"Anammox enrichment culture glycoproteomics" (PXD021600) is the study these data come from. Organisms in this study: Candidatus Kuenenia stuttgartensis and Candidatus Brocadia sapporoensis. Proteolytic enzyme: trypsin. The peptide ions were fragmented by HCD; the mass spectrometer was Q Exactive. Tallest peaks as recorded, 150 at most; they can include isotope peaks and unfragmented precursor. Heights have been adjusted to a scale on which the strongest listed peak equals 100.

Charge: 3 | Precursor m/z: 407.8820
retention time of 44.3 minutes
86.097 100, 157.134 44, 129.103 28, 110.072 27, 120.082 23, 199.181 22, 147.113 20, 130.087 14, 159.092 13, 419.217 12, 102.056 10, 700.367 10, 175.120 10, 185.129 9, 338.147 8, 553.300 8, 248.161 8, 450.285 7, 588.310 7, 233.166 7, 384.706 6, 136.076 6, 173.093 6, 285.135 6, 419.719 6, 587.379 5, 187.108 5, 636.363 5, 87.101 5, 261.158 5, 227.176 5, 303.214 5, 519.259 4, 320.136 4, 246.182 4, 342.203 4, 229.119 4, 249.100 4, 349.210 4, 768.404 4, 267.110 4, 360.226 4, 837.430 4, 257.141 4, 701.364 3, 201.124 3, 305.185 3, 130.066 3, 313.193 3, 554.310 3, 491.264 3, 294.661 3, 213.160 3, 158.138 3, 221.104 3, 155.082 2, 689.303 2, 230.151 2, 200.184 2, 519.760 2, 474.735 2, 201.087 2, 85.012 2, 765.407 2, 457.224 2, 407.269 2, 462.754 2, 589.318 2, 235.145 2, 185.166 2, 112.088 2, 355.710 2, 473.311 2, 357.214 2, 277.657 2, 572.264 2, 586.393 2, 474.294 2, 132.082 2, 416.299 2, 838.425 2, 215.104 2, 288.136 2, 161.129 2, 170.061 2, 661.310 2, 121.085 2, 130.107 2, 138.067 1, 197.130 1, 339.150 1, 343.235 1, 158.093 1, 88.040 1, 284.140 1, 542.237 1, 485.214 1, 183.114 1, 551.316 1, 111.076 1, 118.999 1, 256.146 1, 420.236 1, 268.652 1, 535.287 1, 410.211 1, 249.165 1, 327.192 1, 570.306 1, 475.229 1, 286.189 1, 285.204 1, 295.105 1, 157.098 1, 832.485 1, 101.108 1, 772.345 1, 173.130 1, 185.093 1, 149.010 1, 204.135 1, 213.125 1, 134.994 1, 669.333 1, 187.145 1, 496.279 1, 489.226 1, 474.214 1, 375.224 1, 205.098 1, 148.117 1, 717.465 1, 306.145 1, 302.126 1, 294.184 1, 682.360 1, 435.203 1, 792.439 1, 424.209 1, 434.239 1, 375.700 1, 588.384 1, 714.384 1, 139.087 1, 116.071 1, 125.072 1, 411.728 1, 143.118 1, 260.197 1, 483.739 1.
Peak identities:
147.11 → y1+
248.16 → y2+
349.21 → y3+
496.28 → y4+
553.30 → y5+
700.37 → y6+
837.43 → y7+
419.22 → y7++
483.74 → y8++
519.26 → y9++
185.13 → b2+
669.33 → b6+
129.10 → y1-H2O+
130.09 → y1-NH3+
230.15 → y2-H2O+
116.07 → y2-NH3++
535.29 → y5-H2O+
682.36 → y6-H2O+
410.21 → y7-H2O++
474.74 → y8-H2O++
475.23 → y8-NH3++
157.13 → a2+
173.09 → int AE-CO
201.09 → int AE
205.10 → int FG
249.10 → int EH-H2O
257.14 → int HF-CO
267.11 → int EH
285.14 → int HF
288.14 → int GFT-H2O
306.15 → int GFT
320.14 → int AEH-H2O
338.15 → int AEH
485.21 → int AEHF
489.23 → int HFGF
86.10 → Imm-L/I
101.11 → Imm-K
102.06 → Imm-E
110.07 → Imm-H
120.08 → Imm-F
87.10 → Imm-L/I M+1
111.08 → Imm-H M+1
121.09 → Imm-F M+1
130.11 → y1-H2O+ M+1
148.12 → y1+ M+1
158.14 → a2+ M+1
249.17 → y2+ M+1
339.15 → int AEH M+1
419.72 → y7++ M+1
519.76 → y9++ M+1
701.36 → y6+ M+1
Candidate peptides:
  ALAEHFGFTTK [99%]
Molecular formula: C57H84N14O16 | Error: +4.2 ppm | Matched intensity: 61% | Bonds covered: 9 of 10 | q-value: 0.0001 | Protein match: Transketolase (tkt, Q1Q088) | Position in protein: 648-658 | Taxon: Kuenenia stuttgartiensis | Order not shown by the fragments: A1-L2
Likely interfering peptide: RKPGDVDVEWFKR, 4+, precursor 408.72. Ions: y1+ 175.12, b2+ 285.20, y2+ 303.21, y3+ 450.29, b5+ 554.31, y4+ 636.36, y5+ 765.41, b7+ 768.40